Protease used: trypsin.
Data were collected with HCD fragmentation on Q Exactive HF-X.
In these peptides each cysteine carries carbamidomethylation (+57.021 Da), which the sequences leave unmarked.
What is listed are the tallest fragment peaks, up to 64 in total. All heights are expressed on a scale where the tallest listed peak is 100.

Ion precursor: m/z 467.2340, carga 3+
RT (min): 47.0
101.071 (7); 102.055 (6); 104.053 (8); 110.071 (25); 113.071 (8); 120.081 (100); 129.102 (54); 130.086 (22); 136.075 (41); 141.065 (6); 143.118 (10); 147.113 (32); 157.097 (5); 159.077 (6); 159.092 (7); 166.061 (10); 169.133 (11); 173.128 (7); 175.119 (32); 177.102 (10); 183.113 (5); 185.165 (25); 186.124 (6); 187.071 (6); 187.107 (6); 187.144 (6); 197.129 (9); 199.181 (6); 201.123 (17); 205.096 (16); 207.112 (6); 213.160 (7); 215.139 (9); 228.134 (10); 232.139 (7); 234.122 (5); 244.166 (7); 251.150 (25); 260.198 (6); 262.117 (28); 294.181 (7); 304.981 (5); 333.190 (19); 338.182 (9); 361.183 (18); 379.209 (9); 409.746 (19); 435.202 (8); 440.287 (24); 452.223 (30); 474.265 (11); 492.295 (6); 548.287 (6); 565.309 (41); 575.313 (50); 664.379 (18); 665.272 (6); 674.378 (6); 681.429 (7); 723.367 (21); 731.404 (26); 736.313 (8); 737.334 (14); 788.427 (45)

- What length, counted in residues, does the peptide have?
  It has 11 residues.

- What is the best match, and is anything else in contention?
  DKEEYAVINYR [99%]

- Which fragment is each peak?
  136.08 (Y immonium), 565.31 (y4+), 175.12 (y1+), 452.22 (y3+), 664.38 (y5+), 338.18 (y2+), 736.31 (b6+), 435.20 (y3-NH3+), 665.27 (b5+), 102.06 (E immonium), 548.29 (y4-NH3+)

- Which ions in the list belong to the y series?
  y1, y2, y3, y4 and y5.

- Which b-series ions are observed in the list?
  b5 and b6.